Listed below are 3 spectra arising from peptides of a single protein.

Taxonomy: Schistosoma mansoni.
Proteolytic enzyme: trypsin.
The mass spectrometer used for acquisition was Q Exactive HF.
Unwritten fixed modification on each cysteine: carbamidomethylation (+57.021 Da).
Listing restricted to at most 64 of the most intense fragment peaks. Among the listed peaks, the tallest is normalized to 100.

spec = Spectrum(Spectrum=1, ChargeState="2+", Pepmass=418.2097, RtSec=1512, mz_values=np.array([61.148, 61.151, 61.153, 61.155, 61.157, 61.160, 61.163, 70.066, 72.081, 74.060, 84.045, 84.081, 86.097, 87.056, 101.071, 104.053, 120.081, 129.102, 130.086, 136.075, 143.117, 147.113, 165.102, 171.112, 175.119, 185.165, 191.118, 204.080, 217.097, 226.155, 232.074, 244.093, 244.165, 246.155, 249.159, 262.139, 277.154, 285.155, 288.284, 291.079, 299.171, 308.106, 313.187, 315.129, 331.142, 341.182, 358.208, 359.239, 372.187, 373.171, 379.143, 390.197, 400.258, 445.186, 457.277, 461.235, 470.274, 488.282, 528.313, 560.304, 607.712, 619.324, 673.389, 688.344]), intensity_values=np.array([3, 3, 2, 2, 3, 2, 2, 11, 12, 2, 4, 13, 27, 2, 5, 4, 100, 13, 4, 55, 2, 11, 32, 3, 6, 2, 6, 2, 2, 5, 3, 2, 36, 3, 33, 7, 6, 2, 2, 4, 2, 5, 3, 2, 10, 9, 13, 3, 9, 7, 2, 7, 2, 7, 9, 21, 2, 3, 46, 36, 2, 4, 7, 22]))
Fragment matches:
* 147.113 = y1+
* 244.165 = y2+
* 358.208 = y3+
* 457.277 = y4+
* 528.313 = y5+
* 688.344 = y6+
* 308.106 = b2+
* 379.143 = b3+
* 129.102 = y1-H2O+
* 130.086 = y1-NH3+
* 226.155 = y2-H2O+
* 341.182 = y3-NH3+
* 143.117 = AV-CO internal
* 171.112 = AV internal
* 204.080 = CA-CO internal
* 232.074 = CA internal
* 285.155 = AVN internal
* 331.142 = CAV internal
* 445.186 = CAVN internal
* 70.066 = imm. P
* 72.081 = imm. V
* 84.081 = imm. K-NH3
* 87.056 = imm. N
* 120.081 = imm. F
Best candidate: FCAVNPK
Match confidence: confident
Other possibilities: none found

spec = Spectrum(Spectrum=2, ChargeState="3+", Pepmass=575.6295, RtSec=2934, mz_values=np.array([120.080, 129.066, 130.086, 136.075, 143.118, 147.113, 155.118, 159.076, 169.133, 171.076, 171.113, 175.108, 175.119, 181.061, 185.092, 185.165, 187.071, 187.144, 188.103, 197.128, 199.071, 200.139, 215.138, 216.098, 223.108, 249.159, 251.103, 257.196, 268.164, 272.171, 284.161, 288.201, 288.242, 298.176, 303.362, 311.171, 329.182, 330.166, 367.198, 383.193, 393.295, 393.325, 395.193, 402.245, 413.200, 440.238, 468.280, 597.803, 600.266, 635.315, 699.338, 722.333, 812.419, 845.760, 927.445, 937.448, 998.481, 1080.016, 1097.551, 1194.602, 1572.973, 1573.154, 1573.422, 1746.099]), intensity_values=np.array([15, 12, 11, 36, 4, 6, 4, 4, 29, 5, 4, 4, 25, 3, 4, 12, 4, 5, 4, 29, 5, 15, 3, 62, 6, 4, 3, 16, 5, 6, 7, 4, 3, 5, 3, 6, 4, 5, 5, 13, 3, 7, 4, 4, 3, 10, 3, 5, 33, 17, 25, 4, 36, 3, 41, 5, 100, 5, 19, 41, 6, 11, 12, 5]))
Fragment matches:
* 175.119 = y1+
* 440.238 = y3+
* 600.266 = y4+
* 699.338 = y5+
* 812.419 = y6+
* 927.445 = y7+
* 998.481 = y8+
* 1097.551 = y9+
* 1194.602 = y10+
* 597.803 = y10++
* 216.098 = b2+
* 329.182 = b3+
* 199.071 = b2-NH3+
* 311.171 = b3-H2O+
* 413.200 = b4-NH3+
* 188.103 = a2+
* 143.118 = VA-CO internal
* 159.076 = AD-CO internal
* 169.133 = PV-CO internal
* 171.113 = VA internal
* 187.071 = AD internal
* 187.144 = LT-CO internal
* 197.128 = PV internal
* 215.138 = LT internal
* 268.164 = PVA internal
* 298.176 = TPV internal
* 383.193 = PVAD internal
Best candidate: TNLTTPVADLVCHQR
Match confidence: confident
Other possibilities: none found

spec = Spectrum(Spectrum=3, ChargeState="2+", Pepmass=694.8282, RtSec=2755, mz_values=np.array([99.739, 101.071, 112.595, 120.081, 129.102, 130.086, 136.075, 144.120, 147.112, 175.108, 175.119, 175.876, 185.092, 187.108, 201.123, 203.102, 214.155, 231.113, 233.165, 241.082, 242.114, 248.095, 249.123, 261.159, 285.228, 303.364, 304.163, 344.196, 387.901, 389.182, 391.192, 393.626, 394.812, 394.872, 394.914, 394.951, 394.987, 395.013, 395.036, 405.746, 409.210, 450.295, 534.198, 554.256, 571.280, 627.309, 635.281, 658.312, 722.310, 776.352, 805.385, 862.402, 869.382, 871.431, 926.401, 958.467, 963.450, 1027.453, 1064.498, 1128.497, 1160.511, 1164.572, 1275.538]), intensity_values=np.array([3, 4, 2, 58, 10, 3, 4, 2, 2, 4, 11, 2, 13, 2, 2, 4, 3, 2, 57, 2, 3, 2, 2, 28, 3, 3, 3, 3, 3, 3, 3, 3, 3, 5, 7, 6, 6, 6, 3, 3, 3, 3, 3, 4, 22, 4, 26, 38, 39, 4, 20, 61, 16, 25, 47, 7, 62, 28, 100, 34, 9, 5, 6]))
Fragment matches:
* 175.119 = y1+
* 304.163 = y2+
* 391.192 = y3+
* 635.281 = y5+
* 722.310 = y6+
* 869.382 = y7+
* 926.401 = y8+
* 1027.453 = y9+
* 1128.497 = y10+
* 261.159 = b2+
* 571.280 = y5-CH4SO+
* 658.312 = y6-CH4SO+
* 805.385 = y7-CH4SO+
* 862.402 = y8-CH4SO+
* 963.450 = y9-CH4SO+
* 1064.498 = y10-CH4SO+
* 344.196 = b3-H2O+
* 233.165 = a2+
* 175.108 = TT-CO internal
* 185.092 = SP internal
* 203.102 = TT internal
* 231.113 = FT-H2O internal
* 249.123 = FT internal
* 389.182 = GFSP internal
* 120.081 = imm. F
Best candidate: IFTTGFSPM[+15.9949]SER
Match confidence: confident
Other possibilities: none found

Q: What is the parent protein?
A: Coronin (A0A3Q0KCF9).

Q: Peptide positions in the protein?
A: FCAVNPK (34-40), TNLTTPVADLVCHQR (115-129), IFTTGFSPMSER (227-238).

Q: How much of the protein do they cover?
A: Together they cover 34 out of 534 residues (6%).